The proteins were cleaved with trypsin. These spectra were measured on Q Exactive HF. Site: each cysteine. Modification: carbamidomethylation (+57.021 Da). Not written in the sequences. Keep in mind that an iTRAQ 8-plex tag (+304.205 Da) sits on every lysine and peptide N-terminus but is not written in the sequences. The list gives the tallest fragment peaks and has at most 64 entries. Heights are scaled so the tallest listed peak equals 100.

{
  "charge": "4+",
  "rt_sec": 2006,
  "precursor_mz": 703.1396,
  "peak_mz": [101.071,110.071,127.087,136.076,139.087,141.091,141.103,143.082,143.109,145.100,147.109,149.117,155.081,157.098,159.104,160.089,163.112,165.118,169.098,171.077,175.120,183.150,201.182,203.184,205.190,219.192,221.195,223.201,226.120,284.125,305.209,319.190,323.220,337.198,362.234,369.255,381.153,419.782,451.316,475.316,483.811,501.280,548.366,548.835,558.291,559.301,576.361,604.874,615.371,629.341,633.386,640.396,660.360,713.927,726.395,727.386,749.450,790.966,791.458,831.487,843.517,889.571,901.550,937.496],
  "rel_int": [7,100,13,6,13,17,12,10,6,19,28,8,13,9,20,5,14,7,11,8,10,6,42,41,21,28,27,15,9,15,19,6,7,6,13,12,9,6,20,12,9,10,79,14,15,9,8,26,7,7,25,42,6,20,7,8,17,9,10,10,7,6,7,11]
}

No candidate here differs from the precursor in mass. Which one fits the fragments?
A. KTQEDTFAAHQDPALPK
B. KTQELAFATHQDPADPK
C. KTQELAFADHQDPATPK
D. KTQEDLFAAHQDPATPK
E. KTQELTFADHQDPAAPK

Answer: B, KTQELAFATHQDPADPK.

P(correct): 99%
Matched peaks:
- imm Q, 101.071
- imm H, 110.071
- int. DPA, 284.125
- tag ion, 305.209
- b1(2+), 369.255
- int. HQD, 381.153
- b2(2+), 419.782
- y1, 451.316
- b3(2+), 483.811
- y2, 548.366
- b5(2+), 604.874
- b6(2+), 640.396
- b12(3+), 660.360
- b7(2+), 713.927
- b8(2+), 749.450
- b9-H2O(2+), 790.966
- b9-NH3(2+), 791.458
- y5, 831.487